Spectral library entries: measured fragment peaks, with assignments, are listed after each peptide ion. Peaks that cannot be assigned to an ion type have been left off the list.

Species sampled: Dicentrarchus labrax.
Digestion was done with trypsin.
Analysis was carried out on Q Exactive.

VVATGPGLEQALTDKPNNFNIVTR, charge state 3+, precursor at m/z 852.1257
199.1440 84 b2
212.1028 18 int. PN
270.1810 19 b3
276.1664 9 y2
329.1823 8 int. VATG
375.2350 12 y3
397.2072 12 int. PGLE
410.2401 8 b5-H2O
525.2665 6 int. PGLEQ
596.3038 7 int. PGLEQA
602.3658 9 y5
766.4110 12 y13^2+
801.9343 9 y14^2+
857.4521 9 y15-NH3^2+
863.4709 8 y7
865.9588 10 y15^2+
866.4620 12 y15^2+ isotope
930.4808 21 y16^2+
977.5132 7 y8
1015.5320 11 y18^2+
1064.0614 33 y19^2+
1074.5682 100 y9
1092.5748 21 y20^2+
1093.0739 44 y20^2+ isotope
1143.1006 18 y21^2+
1143.5989 30 y21^2+ isotope
1170.1116 11 y22-NH3^2+
1178.6150 28 y22^2+
1202.6624 33 y10
1317.6904 17 y11
1418.7375 35 y12
1531.8232 18 y13
1602.8601 10 y14
1603.8564 13 y14 isotope
Match probability: 99%

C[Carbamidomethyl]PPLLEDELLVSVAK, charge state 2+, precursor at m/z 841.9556
129.1024 28 y1-H2O
130.0864 17 y1-NH3
133.0431 80 a1
147.1127 25 y1
183.1492 52 int. PL-CO
211.1440 53 int. PL
218.1497 53 y2
230.0957 78 a2
258.0906 32 b2
308.1971 16 int. PPL
355.1432 67 b3
358.1602 16 int. LED
404.2507 73 y4
440.2337 19 a4
468.2274 47 b4
503.3183 33 y5
581.3123 26 b5
616.4025 21 y6
761.9402 68 y14^2+
833.4483 17 precursor-NH3^2+
858.5286 22 y8
973.5556 34 y9
1067.5070 17 b9
1102.6001 55 y10
1215.6833 72 y11
1328.7683 21 y12
1425.8187 100 y13
Match probability: 98%

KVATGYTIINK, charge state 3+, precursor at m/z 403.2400
84.0813 96 imm. K-NH3
86.0969 93 imm. L/I
129.1022 60 y1-H2O
130.0862 7 y1-NH3
136.0756 100 imm. Y
141.1021 9 b3-H2O^2+
147.1127 25 y1
187.1440 18 int. TI-CO
215.1390 18 int. TI
228.1339 9 int. IN
244.1288 18 y2-NH3
261.1556 38 y2
374.2390 44 y3
457.2762 14 b5
487.3238 29 y4
588.3708 14 y5
603.3083 35 b6-NH3
620.3416 12 b6
Match probability: 99%

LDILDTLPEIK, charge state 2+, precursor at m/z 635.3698
102.0554 13 imm. E
129.1024 31 y1-H2O
130.0864 12 y1-NH3
147.1130 14 y1
201.1235 46 a2
229.1184 62 b2
260.1969 33 y2
340.1870 20 int. LPE
342.2022 34 b3
486.2925 100 y4
599.3755 9 y5
700.4252 21 y6
815.4500 55 y7
928.5380 28 y8
Match probability: 99%